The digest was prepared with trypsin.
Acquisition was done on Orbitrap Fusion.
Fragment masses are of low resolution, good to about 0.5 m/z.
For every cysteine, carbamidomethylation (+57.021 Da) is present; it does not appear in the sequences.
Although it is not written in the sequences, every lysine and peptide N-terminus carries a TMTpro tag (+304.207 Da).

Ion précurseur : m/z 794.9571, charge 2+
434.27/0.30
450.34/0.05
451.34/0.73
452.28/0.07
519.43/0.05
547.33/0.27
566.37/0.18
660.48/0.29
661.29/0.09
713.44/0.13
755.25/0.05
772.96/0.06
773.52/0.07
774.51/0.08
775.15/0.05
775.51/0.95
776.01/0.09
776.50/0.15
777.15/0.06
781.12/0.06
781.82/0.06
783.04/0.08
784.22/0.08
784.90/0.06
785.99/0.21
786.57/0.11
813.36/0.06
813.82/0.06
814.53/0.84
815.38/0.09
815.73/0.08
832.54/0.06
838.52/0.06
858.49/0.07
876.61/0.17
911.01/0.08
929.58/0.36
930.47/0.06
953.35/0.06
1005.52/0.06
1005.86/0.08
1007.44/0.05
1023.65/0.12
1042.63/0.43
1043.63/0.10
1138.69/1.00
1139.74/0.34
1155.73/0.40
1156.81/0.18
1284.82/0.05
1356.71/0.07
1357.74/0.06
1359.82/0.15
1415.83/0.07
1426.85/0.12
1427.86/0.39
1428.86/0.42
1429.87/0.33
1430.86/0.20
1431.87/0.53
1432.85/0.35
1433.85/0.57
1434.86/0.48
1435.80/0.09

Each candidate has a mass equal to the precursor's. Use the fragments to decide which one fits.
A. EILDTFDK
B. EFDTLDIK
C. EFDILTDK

(A)
A count of matched b and y ions gives 14 for A, 4 for B and 6 for C.

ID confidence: 0.99
Interpreted peaks:
434.27,b1
451.34,y1
452.28,y1 M+1
519.43,a2
547.33,b2
566.37,y2
660.48,b3
661.29,b3 M+1
713.44,y3
775.51,b4
785.99,p-H2O 2+
814.53,y4
815.38,y4 M+1
858.49,b5-H2O
876.61,b5
929.58,y5
930.47,y5 M+1
1005.52,b6-H2O
1023.65,b6
1042.63,y6
1043.63,y6 M+1
1138.69,b7
1139.74,b7 M+1
1155.73,y7
1156.81,y7 M+1